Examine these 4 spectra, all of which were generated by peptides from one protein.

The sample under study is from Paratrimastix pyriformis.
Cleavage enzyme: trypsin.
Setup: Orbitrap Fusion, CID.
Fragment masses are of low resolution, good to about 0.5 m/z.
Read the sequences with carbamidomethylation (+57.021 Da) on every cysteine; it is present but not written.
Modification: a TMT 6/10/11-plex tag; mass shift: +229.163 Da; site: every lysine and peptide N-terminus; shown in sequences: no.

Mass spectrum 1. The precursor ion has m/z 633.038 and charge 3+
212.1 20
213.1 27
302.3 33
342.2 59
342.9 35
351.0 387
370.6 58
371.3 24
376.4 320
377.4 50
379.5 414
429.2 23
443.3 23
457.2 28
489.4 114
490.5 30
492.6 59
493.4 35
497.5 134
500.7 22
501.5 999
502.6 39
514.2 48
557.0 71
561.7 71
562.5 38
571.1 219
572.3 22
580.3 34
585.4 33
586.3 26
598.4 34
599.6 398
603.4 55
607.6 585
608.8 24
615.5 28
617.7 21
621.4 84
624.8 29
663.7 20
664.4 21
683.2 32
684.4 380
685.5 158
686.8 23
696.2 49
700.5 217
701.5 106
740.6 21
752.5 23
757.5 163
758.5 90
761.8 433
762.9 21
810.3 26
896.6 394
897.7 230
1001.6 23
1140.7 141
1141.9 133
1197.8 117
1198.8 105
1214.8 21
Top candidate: NVQLPDPFGPNLK (prob. 99%)
Matched peaks: 501.5 -> y7(2+) | 607.6 -> y9(2+) | 761.8 -> b12(2+) | 379.5 -> y5(2+) | 599.6 -> b9(2+) | 896.6 -> b6 | 351.0 -> y4(2+) | 684.4 -> b4 | 376.4 -> y1 | 897.7 -> b6 iso1 | 571.1 -> b8(2+) | 700.5 -> y4 | 757.5 -> y5 | 685.5 -> b4 iso1 | 1140.7 -> b8 | 497.5 -> b7(2+) | 1197.8 -> b9 | 489.4 -> y2 | 701.5 -> y4 iso1 | 1198.8 -> b9 iso1 | 758.5 -> y5 iso1 | 603.4 -> y3 | 377.4 -> y1 iso1 | 302.3 -> y3(2+) | 490.5 -> y2 iso1 | 1001.6 -> y7 | 443.3 -> b2 | 740.6 -> y5-NH3

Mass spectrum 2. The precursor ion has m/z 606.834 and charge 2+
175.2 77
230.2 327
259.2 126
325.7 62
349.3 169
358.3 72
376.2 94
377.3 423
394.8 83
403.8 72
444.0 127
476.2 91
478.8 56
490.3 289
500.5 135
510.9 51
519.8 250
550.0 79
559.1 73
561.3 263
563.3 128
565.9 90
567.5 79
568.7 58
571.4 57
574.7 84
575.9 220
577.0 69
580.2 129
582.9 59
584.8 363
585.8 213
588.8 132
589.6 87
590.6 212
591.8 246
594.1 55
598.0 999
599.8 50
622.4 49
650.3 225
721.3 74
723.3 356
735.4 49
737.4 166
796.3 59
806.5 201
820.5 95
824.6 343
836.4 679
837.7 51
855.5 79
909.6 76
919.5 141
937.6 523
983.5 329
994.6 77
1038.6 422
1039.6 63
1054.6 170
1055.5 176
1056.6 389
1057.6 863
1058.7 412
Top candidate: FLCSSLTR (prob. 99%)
Matched peaks: 598.0 -> prec-H2O(2+) | 836.4 -> y7 | 937.6 -> b6 | 377.3 -> b1 | 1038.6 -> b7 | 723.3 -> y6 | 824.6 -> b5 | 490.3 -> b2 | 650.3 -> b3 | 806.5 -> b5-H2O | 349.3 -> a1 | 737.4 -> b4 | 919.5 -> b6-H2O | 563.3 -> y5 | 259.2 -> y2-NH3 | 476.2 -> y4 | 175.2 -> y1 | 909.6 -> a6 | 1039.6 -> b7 iso1 | 622.4 -> a3

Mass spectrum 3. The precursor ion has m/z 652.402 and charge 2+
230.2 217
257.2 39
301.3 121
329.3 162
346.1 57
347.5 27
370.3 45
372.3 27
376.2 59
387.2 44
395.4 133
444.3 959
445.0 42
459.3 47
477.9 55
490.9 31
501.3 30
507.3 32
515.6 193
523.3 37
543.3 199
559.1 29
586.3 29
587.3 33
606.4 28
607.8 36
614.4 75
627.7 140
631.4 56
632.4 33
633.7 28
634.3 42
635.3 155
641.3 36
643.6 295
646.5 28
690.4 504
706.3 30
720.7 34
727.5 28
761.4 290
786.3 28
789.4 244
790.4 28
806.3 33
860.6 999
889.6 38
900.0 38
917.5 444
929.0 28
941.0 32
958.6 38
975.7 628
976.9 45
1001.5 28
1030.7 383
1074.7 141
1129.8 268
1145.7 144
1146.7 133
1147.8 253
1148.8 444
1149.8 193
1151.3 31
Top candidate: VDVFVQLVR (prob. 99%)
Matched peaks: 860.6 -> y7 | 444.3 -> b2 | 975.7 -> y8 | 690.4 -> b4 | 917.5 -> b6 | 1030.7 -> b7 | 643.6 -> prec-H2O(2+) | 761.4 -> y6 | 1129.8 -> b8 | 789.4 -> b5 | 543.3 -> b3 | 515.6 -> y4 or a3 | 329.3 -> b1 | 301.3 -> a1 | 614.4 -> y5 | 370.3 -> y3-NH3 | 387.2 -> y3 | 257.2 -> y2-NH3 | 790.4 -> b5 iso1

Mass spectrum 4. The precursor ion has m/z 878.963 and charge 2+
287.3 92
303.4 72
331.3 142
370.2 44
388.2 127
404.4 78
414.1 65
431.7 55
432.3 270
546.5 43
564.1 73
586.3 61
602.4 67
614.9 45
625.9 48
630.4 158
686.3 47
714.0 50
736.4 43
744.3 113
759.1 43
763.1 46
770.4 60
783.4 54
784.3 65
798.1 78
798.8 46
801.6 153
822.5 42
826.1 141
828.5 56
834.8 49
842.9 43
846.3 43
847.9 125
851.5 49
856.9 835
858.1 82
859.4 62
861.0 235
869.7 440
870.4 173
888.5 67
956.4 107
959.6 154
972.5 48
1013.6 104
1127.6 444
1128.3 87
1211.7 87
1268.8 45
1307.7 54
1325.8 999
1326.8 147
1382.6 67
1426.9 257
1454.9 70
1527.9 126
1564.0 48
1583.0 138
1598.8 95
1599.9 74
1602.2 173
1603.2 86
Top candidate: TTPTPAASGPTGWQR (prob. 99%)
Matched peaks: 1325.8 -> y13 | 1127.6 -> y11 | 432.3 -> b2 | 1426.9 -> y14 | 630.4 -> b4 | 959.6 -> y9 | 801.6 -> y7 | 1326.8 -> y13 iso1 | 331.3 -> b1 | 1583.0 -> b14 | 744.3 -> y6 | 956.4 -> b8 | 1013.6 -> b9 | 1211.7 -> b11 | 404.4 -> a2 | 1454.9 -> b13 | 888.5 -> y8 | 602.4 -> a4 | 770.4 -> a6 | 1307.7 -> y13-H2O | 783.4 -> y7-H2O | 714.0 -> y14(2+) | 851.5 -> b7-H2O | 1268.8 -> b12 | 614.9 -> y12(2+) | 546.5 -> y4

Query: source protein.
CCR4-NOT transcription complex subunit 1 (PAPYR_2662, A0ABQ8UNT2).